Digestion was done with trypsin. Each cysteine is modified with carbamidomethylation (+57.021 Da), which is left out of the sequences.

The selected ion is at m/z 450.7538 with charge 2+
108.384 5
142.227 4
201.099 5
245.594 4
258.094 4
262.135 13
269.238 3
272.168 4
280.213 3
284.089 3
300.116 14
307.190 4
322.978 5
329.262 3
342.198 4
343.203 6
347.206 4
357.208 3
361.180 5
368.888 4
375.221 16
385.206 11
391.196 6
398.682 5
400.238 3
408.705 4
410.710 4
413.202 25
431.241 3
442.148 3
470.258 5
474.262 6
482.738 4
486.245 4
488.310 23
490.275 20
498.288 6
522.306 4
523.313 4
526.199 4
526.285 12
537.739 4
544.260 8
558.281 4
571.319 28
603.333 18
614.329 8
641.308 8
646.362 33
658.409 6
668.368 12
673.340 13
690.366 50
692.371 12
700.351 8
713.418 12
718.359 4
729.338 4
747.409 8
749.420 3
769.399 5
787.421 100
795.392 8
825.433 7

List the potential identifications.
IPSDLLDK
Confidence: 99%
Alternatives: none

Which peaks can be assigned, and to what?
787.421 = y7, 690.366 = y6, 413.202 = b4, 488.310 = y4, 603.333 = y5, 375.221 = y3, 300.116 = PSD internal, 673.340 = y6-NH3, 262.135 = y2, 526.285 = b5, 385.206 = y7-H2O++, 641.308 = PSDLLD internal, 498.288 = a5, 769.399 = y7-H2O, 357.208 = y3-H2O

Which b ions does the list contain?
b4 and b5.